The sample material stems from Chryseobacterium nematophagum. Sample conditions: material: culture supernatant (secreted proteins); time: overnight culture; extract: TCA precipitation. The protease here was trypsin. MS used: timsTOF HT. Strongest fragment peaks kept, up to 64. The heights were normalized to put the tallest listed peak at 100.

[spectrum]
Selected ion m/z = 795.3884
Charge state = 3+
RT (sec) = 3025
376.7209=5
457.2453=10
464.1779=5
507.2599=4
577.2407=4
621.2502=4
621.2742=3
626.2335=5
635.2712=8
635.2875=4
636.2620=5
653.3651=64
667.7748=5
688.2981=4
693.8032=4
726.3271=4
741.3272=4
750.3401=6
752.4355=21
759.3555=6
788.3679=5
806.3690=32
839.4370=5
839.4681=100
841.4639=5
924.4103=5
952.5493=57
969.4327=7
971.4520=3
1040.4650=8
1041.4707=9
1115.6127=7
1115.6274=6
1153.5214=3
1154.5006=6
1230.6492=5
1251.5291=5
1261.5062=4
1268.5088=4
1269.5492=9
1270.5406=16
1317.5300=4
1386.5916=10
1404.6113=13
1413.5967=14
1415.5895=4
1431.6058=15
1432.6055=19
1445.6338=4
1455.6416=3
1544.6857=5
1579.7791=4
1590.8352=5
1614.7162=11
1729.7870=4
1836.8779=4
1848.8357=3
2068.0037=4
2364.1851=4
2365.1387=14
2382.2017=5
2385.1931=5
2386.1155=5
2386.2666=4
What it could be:
- GKDGYDAVYANN(+0.98)YLSVPVYFK	fairly high
Theoretical neutral mass: 2383.1372 Da; Precursor mass error: +2.6 ppm; Intensity explained: 66%; Bond coverage: 12 of 20; Measured neutral mass: 2383.143 Da
Labelled peaks: 376.72 -> y(6)++ | 457.25 -> y(3) | 464.18 -> internal YANN(+0.98) | 507.26 -> internal PVYF | 635.27 -> b(12)++ | 636.26 -> b(6) | 653.37 -> y(5) | 752.44 -> y(6) | 788.37 -> b(8)-H2O | 806.37 -> b(8) | 839.44 -> y(14)++ | 839.47 -> y(7) | 952.55 -> y(8) | 969.43 -> b(9) | 1040.47 -> b(10) | 1041.47 -> b(10) iso1 | 1115.61 -> y(9) | 1154.50 -> b(11) | 1230.65 -> y(10) | 1251.53 -> b(12)-H2O | 1269.55 -> b(12) | 1404.61 -> a(13) | 1415.59 -> b(13)-NH3 | 1432.61 -> b(13) | 1614.72 -> b(15)-H2O